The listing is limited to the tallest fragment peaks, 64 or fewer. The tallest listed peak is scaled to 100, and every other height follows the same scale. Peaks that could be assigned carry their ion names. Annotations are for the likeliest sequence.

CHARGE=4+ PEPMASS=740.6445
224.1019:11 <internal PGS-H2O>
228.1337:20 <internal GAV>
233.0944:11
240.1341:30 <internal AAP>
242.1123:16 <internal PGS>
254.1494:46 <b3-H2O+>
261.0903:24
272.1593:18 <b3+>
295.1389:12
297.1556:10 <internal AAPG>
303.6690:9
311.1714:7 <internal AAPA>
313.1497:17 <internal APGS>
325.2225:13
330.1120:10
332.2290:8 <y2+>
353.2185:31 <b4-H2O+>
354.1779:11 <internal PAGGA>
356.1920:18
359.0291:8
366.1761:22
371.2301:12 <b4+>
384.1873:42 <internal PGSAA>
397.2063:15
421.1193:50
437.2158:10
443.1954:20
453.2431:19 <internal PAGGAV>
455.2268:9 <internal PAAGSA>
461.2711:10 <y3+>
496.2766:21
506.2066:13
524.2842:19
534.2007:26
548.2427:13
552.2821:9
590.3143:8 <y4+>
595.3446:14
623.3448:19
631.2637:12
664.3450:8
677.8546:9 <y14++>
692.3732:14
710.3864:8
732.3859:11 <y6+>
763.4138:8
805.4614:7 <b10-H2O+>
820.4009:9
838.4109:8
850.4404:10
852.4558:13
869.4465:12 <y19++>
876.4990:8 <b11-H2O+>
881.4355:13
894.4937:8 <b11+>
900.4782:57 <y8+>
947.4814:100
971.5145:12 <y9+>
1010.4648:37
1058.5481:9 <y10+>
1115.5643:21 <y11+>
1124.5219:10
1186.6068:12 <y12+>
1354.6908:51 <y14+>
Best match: LASVPAGGAVAVSAAPGSAAPAAGSAPAAAEEK[+57.0215]K
P(correct): 35%
Neutral mass: 2958.549 Da

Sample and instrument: Species listed for the study: Caenorhabditis elegans and Homo sapiens. enzyme=trypsin. Instrument: Q Exactive HF, HCD.